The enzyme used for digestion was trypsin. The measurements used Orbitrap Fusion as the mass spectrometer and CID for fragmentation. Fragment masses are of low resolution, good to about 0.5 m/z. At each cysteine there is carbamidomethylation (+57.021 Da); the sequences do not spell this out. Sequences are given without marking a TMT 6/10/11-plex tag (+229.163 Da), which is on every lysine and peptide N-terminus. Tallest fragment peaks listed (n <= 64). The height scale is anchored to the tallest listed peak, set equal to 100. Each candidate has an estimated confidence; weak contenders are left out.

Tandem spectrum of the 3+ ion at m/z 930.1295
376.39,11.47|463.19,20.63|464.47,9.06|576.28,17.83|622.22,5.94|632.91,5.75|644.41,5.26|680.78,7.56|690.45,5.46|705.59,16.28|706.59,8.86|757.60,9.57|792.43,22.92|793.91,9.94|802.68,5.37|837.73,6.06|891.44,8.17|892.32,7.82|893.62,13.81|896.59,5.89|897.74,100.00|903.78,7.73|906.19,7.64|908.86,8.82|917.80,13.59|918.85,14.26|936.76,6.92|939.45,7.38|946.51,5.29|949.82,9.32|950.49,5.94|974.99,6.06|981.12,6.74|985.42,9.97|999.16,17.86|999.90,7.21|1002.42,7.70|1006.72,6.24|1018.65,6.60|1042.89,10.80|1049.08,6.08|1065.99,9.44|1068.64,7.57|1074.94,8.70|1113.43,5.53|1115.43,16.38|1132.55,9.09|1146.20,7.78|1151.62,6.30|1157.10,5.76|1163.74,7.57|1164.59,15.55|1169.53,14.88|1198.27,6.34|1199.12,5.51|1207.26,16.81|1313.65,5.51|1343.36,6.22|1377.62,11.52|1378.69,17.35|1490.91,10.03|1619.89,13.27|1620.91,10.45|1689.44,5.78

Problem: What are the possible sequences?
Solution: {"GPLFLCEDSELES(ph)PLSELSK": "firm, 98%"}

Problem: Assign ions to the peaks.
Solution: {"y1": 376.39, "y2": 463.19, "y3": 576.28, "b4": 644.41, "y4": 705.59, "b5": 757.60, "y5": 792.43, "b14-H3PO4^2+": 893.62, "precursor-H3PO4^3+": 897.74, "b6": 917.80, "y14^2+": 936.76, "b15^2+": 999.16, "a7": 1018.65, "b16^2+": 1042.89, "y8-H2O": 1151.62, "b18^2+": 1163.74, "y8": 1169.53, "b19-H2O^2+": 1198.27, "b19^2+": 1207.26, "b10": 1377.62, "b11": 1490.91, "b12": 1619.89, "b12 iso1": 1620.91}

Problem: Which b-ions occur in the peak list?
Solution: b4, b5, b6, b10, b11, b12, b15, b16, b18 and b19.

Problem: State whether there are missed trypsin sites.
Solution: Missed sites: 0.